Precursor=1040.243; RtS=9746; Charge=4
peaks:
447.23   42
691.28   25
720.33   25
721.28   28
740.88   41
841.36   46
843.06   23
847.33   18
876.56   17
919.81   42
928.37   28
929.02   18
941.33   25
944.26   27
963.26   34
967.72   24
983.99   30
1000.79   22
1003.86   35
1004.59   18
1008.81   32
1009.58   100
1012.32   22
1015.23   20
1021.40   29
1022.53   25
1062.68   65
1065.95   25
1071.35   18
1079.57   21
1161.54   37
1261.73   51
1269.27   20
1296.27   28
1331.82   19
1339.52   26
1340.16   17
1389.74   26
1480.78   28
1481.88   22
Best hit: (tmt)-C(cam)PAGLLSPQDLVSC(cam)DYLDSGC(cam)N(deam)GGNLGNSWSWAK(tmt) [less likely, 30%]; else (tmt)-C(cam)PAGLLSPQDLVSC(cam)DYLDSGC(cam)NGGN(deam)LGNSWSWAK(tmt) [less likely, 10%]; else (tmt)-C(cam)PAGLLSPQDLVSC(cam)DYLDSGC(cam)NGGNLGN(deam)SWSWAK(tmt) [less likely, 5%]; else something unlisted [about even, 55%]
The doubt is over which residue is modified.
Precursor neutral mass: 4156.943 Da
Fragment ions for the first candidate: 447.23 y2, 720.33 y4, 919.81 y15++, 1296.27 y21++, 1339.52 y22++, 841.36 b6, 928.37 b7, 691.28 b11++, 1480.78 b12, 740.88 b12++, 1161.54 b19++, 1481.88 b12 M+1

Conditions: In terms of species, the sample is from Paratrimastix pyriformis. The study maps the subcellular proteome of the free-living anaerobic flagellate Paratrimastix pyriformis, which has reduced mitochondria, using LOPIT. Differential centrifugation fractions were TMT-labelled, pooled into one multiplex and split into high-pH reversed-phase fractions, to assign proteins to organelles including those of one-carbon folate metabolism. Sample conditions: material: cells; tmt channels: differential centrifugation subcellular fractions (LOPIT). The protease here was trypsin. The instrument in this experiment was Orbitrap Fusion; ions were fragmented by CID. Fragments were measured at unit resolution, so match them within 0.5 m/z.